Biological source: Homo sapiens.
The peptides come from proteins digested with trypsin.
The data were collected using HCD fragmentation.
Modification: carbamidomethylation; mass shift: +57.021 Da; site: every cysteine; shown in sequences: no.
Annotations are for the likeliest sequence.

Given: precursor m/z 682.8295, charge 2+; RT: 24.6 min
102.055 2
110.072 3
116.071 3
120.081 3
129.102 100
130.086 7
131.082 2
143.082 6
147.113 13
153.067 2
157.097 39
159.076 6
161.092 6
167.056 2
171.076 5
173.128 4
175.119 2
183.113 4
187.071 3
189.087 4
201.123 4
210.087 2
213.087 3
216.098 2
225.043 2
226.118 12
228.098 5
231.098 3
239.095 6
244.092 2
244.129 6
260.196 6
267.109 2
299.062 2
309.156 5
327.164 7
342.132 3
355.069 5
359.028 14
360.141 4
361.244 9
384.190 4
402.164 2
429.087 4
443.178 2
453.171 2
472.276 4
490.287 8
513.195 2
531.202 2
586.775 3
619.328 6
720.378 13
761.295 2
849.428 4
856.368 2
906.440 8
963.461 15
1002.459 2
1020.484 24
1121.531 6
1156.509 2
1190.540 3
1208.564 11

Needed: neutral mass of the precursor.
Multiplying (m/z − 1.00728) by 2 gives a neutral mass of 1363.644 Da.

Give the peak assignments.
147.11 -> y1 +K, 260.20 -> y2 +L, 361.24 -> y3 +T, 490.29 -> y4 +E, 619.33 -> y5 +E, 720.38 -> y6 +T, 906.44 -> y8 +GE, 963.46 -> y9 +G, 1020.48 -> y10 +G, 1121.53 -> y11 +T, 1208.56 -> y12 +S, 157.10 -> b1 +[Carbamyl]-I, 244.13 -> b2 +S, 130.09 -> y1-NH3, 472.28 -> y4-H2O, 226.12 -> b2-H2O, 327.16 -> b3-H2O, 384.19 -> b4-H2O, 129.10 -> a1, 131.08 -> int(TG-CO), 159.08 -> int(TG), 161.09 -> int(ST-CO), 171.08 -> int(ST-H2O), 187.07 -> int(GE), 189.09 -> int(ST), 213.09 -> int(ET-H2O), 216.10 -> int(TGG), 231.10 -> int(ET), 244.09 -> int(GGE), 342.13 -> int(ETE-H2O), 360.14 -> int(ETE), 102.06 -> imm E

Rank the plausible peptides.
[Carbamyl]-ISTGGGETEETLK
Conf.: near certain, 99%

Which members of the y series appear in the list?
y1, y2, y3, y4, y5, y6, y8, y9, y10, y11 and y12.

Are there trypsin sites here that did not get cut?
No.

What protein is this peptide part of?
Periostin (POSTN, Q15063), residues 765 to 777.

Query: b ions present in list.
b1 and b2.